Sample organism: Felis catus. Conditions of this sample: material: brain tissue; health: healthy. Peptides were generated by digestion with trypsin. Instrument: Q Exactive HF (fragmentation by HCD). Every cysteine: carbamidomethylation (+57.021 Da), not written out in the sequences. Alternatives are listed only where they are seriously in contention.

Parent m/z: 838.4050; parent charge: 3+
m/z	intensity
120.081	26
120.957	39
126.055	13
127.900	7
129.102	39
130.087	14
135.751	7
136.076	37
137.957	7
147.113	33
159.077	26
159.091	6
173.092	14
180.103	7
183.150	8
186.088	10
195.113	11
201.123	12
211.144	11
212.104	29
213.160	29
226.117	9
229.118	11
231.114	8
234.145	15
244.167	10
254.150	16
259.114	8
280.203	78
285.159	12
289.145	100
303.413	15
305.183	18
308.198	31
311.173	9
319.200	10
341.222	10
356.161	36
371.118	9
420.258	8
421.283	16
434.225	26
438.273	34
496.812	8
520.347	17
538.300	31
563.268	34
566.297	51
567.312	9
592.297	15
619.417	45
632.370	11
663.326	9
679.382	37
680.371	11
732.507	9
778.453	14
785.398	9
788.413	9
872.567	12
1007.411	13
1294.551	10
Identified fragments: 147.113 [y1 +K], 234.145 [y2 +S], 305.183 [y3 +A], 434.225 [y4 +E], 563.268 [y5 +E], 1007.411 [y9], 356.161 [b3 +[-17.0265]-QFP], 566.297 [b5 +PI], 679.382 [b6 +L], 778.453 [b7 +V], 129.102 [y1-H2O], 130.087 [y1-NH3], 231.114 [a2], 538.300 [a5], 308.198 [int(PPI)], 421.283 [int(PPIL)], 520.347 [int(PPILV)], 619.417 [int(PPILVV)], 120.081 [imm F]
First choice: [-17.0265]-QFPPILVVLASAASEDDDVEEASK (confidence 90%)
Modified residues: cyclisation to pyroglutamate on the N-terminus
Chemical formula: C111H173N25O41
Calculated monoisotopic mass: 2512.2221 Da
Backbone bonds with an ion: 10 of 23
Source protein: VWFA domain-containing protein (COL6A6, A0ABI7ZNB0)
Residues: 132-155
Taxon: Felis catus
Order not fixed by the main ion series: Q1-P3, P4-I5, V8-E15, D16-V19